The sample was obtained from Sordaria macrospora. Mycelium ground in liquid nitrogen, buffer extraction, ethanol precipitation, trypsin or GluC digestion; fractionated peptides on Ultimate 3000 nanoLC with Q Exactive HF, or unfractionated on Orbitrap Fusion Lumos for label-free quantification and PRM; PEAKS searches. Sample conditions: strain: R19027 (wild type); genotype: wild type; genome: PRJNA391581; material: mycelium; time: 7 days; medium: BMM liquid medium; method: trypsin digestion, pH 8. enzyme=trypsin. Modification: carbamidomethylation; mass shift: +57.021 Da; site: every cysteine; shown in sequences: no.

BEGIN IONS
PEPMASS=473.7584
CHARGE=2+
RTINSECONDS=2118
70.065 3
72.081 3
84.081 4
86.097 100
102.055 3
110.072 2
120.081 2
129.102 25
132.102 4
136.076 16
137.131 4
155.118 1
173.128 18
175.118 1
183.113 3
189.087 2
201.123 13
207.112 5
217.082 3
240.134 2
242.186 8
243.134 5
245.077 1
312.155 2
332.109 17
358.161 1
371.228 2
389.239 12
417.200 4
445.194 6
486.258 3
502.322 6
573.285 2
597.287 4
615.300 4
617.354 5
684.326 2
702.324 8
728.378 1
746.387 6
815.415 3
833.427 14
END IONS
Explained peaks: imm. K-17 (84.08) | imm. L/I (86.10) | imm. E (102.06) | y(1) (132.10) | a(2) (173.13) | b(2)-18 (183.11) | int SE-28 (189.09) | b(2) (201.12) | int SE (217.08) | int LK (242.19) | y(2)-18 (243.13) | int ED (245.08) | b(3)-18 (312.16) | int SED (332.11) | int EDL (358.16) | y(3)-18 (371.23) | y(3) (389.24) | a(4) (417.20) | b(4) (445.19) | int EDLK (486.26) | y(4) (502.32) | y(5) (617.35) | y(6)-18 (728.38) | y(6) (746.39) | b(7) (815.42) | y(7) (833.43)
Ranked matches:
  ISEDLKEL	0.99
Modifications: none; Calculated monoisotopic mass: 945.5019 Da; Precursor mass error: +0.4 ppm; Share of listed intensity explained: 74%; From protein: Phosphoketolase (SMACR_06396, A0A8S8ZI62); Residues: 362-369; Species: Sordaria macrospora; Neutral mass: 945.502 Da; Termini: one end was not made by the enzyme; Residues the ladder does not order: K6-E7